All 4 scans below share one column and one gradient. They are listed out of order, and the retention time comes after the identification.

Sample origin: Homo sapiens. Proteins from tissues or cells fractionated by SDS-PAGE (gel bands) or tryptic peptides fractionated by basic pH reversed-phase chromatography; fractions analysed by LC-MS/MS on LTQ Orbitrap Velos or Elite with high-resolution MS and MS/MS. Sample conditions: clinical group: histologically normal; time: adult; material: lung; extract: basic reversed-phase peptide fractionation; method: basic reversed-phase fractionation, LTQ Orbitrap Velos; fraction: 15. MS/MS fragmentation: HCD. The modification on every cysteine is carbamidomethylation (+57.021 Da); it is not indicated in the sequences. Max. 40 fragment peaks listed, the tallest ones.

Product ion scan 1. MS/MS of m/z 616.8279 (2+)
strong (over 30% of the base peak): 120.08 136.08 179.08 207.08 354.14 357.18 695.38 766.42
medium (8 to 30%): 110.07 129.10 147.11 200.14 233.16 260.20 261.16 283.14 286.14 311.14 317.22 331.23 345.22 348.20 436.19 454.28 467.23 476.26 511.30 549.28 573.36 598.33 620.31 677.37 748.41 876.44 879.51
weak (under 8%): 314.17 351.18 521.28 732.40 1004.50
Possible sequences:
1) (carb)-YFIAPSGHGLK - 99%
Assignments:
m/z 110.07: imm(H)
m/z 120.08: imm(F)
m/z 129.10: y1-H2O
m/z 136.08: imm(Y)
m/z 147.11: y1
m/z 179.08: a1
m/z 207.08: b1
m/z 233.16: internal-FI-CO
m/z 260.20: y2
m/z 261.16: internal-FI
m/z 317.22: y3
m/z 348.20: y7(2+)
m/z 354.14: b2
m/z 436.19: internal-PSGHG
m/z 454.28: y4
m/z 467.23: b3
m/z 511.30: y5
m/z 549.28: internal-PSGHGL
m/z 598.33: y6
m/z 677.37: y7-H2O
m/z 695.38: y7
m/z 748.41: y8-H2O
m/z 766.42: y8
m/z 879.51: y9
Retention time: 40.4 min

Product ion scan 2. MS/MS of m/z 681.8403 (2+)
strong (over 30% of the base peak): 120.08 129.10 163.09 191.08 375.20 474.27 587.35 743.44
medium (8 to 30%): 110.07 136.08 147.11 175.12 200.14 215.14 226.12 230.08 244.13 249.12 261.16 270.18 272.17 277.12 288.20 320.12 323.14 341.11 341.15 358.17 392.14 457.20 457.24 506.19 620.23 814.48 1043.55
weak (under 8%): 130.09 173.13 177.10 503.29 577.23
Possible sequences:
1) (carb)-FEDNAGVIVNNK - 99%
Assignments:
m/z 120.08: imm(F)
m/z 129.10: y1-H2O
m/z 130.09: y1-NH3
m/z 147.11: y1
m/z 163.09: a1
m/z 191.08: b1
m/z 230.08: internal-DN
m/z 244.13: y2-NH3
m/z 261.16: y2
m/z 270.18: internal-GVI
m/z 320.12: b2
m/z 358.17: y3-NH3
m/z 375.20: y3
m/z 457.24: y4-NH3
m/z 474.27: y4
m/z 587.35: y5
m/z 620.23: b5
m/z 743.44: y7
m/z 814.48: y8
m/z 1043.55: y10
Retention time: 38.6 min

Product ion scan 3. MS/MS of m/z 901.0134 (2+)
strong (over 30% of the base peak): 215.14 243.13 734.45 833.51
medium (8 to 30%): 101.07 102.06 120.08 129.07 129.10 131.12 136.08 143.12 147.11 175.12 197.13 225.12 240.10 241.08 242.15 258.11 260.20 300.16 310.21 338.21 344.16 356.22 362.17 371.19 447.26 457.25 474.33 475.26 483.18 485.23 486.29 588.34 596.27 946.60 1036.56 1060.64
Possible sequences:
1) ELLQEQNIVPYTIIK - 99%
Assignments:
m/z 101.07: imm(Q)
m/z 102.06: a1
m/z 129.10: y1-H2O
m/z 136.08: imm(Y)
m/z 147.11: y1
m/z 197.13: internal-VP
m/z 215.14: a2
m/z 225.12: b2-H2O
m/z 240.10: internal-QE-H2O
m/z 242.15: internal-LQ
m/z 243.13: b2
m/z 258.11: internal-QE
m/z 260.20: y2
m/z 310.21: internal-IVP
m/z 338.21: b3-H2O
m/z 344.16: internal-PYT-H2O
m/z 356.22: b3
m/z 362.17: internal-PYT
m/z 371.19: internal-LQE
m/z 474.33: y4
m/z 475.26: internal-PYTI
m/z 485.23: internal-EQNI
m/z 588.34: internal-PYTII
m/z 734.45: y6
m/z 833.51: y7
m/z 946.60: y8
m/z 1060.64: y9
Retention time: 57.4 min

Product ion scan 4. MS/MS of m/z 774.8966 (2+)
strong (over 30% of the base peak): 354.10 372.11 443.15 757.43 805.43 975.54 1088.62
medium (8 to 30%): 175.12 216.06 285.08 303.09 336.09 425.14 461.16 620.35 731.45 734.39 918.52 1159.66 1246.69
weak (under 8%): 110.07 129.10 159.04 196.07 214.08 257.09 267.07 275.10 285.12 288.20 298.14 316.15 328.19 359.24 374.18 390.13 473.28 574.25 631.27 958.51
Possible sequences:
1) (carb)-DGSSALGLANFNAIR - 99%
Assignments:
m/z 159.04: b1
m/z 175.12: y1
m/z 216.06: b2
m/z 275.10: a3
m/z 285.08: b3-H2O
m/z 288.20: y2
m/z 303.09: b3
m/z 359.24: y3
m/z 372.11: b4-H2O
m/z 390.13: b4
m/z 443.15: b5-H2O
m/z 461.16: b5
m/z 473.28: y4
m/z 574.25: b6
m/z 620.35: y5
m/z 631.27: b7
m/z 734.39: y6
m/z 805.43: y7
m/z 918.52: y8
m/z 958.51: y9-NH3
m/z 975.54: y9
m/z 1088.62: y10
m/z 1159.66: y11
m/z 1246.69: y12
Retention time: 57.1 min